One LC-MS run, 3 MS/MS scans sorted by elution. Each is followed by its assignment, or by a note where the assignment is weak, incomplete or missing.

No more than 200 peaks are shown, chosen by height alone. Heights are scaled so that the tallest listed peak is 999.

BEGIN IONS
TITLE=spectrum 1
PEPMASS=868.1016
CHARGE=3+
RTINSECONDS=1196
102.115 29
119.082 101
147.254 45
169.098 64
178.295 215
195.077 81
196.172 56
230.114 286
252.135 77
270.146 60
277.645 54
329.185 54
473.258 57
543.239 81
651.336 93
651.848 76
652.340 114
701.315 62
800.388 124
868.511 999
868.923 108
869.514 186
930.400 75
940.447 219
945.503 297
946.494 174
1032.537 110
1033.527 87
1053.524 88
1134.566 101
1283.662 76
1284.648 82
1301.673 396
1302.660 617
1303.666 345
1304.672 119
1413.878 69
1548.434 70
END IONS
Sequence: TQPSSGVDSAVGTLPATSPQSTSVQAK at M+1 (prob. 55%)
Observed mass: 2601.283 Da (M+1 peak)
Peak assignments: 945.503 (y9), 473.258 (y9²⁺), 1032.537 (y10), 1301.673 (y13), 651.336 (y13²⁺), 230.114 (b2), 329.185 (y3-NH3), 1283.662 (y13-H2O), 1284.648 (y13-NH3), 252.135 (PAT-H2O internal), 270.146 (PAT internal), 543.239 (PSSGVD internal)

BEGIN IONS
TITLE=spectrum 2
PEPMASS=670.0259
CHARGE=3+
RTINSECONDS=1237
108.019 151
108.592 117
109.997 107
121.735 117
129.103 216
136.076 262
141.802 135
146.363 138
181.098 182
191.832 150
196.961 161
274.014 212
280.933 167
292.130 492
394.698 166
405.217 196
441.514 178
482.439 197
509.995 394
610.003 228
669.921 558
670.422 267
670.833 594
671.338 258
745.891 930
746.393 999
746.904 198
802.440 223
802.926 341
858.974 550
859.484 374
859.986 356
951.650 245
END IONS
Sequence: YQILPLHSQ[+0.9840]IPREEQR (prob. 30%); YQILPLHSQIPREEQ[+0.9840]R (prob. 25%)
Observed mass: 2007.056 Da
Peak assignments, taking the likeliest candidate: 745.891 (y12²⁺), 802.440 (y13²⁺), 858.974 (y14²⁺), 292.130 (b2), 405.217 (b3), 136.076 (immonium Y), 746.393 (y12²⁺ isotope), 859.484 (y14²⁺ isotope), 859.986 (y14²⁺ 2nd isotope)

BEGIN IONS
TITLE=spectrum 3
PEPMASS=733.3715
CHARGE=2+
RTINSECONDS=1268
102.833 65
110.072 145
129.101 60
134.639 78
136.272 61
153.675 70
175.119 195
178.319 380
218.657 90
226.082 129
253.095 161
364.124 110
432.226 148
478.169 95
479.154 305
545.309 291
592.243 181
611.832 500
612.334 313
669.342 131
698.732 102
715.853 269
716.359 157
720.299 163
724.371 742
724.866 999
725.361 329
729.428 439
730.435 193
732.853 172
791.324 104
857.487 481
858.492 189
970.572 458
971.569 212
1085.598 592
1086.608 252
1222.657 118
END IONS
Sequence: QDHDLQAILQER (prob. 99%)
Molecular formula: C61H100N20O22
Bond coverage: 9 of 11
Observed mass: 1464.728 Da
Termini: one end was not made by the enzyme
Order not fixed by the main ion series: A7-I8, Q10-E11
Peak assignments: 175.119 (y1), 432.226 (y3), 545.309 (y4), 729.428 (y6), 857.487 (y7), 970.572 (y8), 1085.598 (y9), 1222.657 (y10), 611.832 (y10²⁺), 669.342 (y11²⁺), 226.082 (b2-H2O), 364.124 (b3-NH3), 478.169 (b4-H2O), 479.154 (b4-NH3), 592.243 (b5-NH3), 720.299 (b6-NH3), 724.371 (precursor-H2O²⁺), 724.866 (precursor-NH3²⁺), 253.095 (DH internal), 110.072 (immonium H), 612.334 (y10²⁺ isotope), 730.435 (y6 isotope), 858.492 (y7 isotope), 971.569 (y8 isotope), 1086.608 (y9 isotope)

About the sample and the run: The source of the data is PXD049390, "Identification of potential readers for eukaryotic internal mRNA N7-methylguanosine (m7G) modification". Organism(s): Homo sapiens. Recorded for this sample: strain: HepG2; material: cell lysate; extract: biotinylated RNA probe streptavidin pull-down; fraction: gel band 01. Digestion of the proteins employed trypsin. Instrument: Orbitrap Fusion Lumos.